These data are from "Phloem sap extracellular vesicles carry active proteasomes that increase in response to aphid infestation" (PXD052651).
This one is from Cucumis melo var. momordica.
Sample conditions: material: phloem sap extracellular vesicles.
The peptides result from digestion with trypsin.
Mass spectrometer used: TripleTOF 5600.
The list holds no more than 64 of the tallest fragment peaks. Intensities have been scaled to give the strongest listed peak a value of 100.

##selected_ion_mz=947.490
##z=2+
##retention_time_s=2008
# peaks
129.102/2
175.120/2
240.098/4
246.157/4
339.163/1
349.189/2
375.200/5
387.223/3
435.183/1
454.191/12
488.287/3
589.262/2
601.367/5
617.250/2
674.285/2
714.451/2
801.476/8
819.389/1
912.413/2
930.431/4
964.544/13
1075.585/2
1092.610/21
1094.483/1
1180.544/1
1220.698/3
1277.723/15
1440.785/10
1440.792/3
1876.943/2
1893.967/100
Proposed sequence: [Gln->pyro-Glu]-QQVDYGKQYSLLIEAR
Confidence in the match: confident, 99%
Not ruled out: none
Formula: C85H132N22O27; Theoretical neutral mass: 1892.9632 Da; Share of listed intensity explained: 94%; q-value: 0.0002; From protein: Cystatin Hv-CPI6 (E5676_scaffold836G00250, A0A5A7SX36); Species: Cucumis melo; Neutral mass: 1892.965 Da; Residues the ladder does not order: Q1-Q2
Fragment matches: y1 175.120, y2 246.157, y3 375.200, y4 488.287, y5 601.367, y6 714.451, y7 801.476, y8 964.544, y9 1092.610, y10 1220.698, y11 1277.723, y12 1440.785, b2 240.098, b3 339.163, b4 454.191, b5 617.250, b6 674.285, b8 930.431, b10 1180.544, y9-17 1075.585, b8-18 912.413, a5 589.262, prec 1893.967, int. YGK 349.189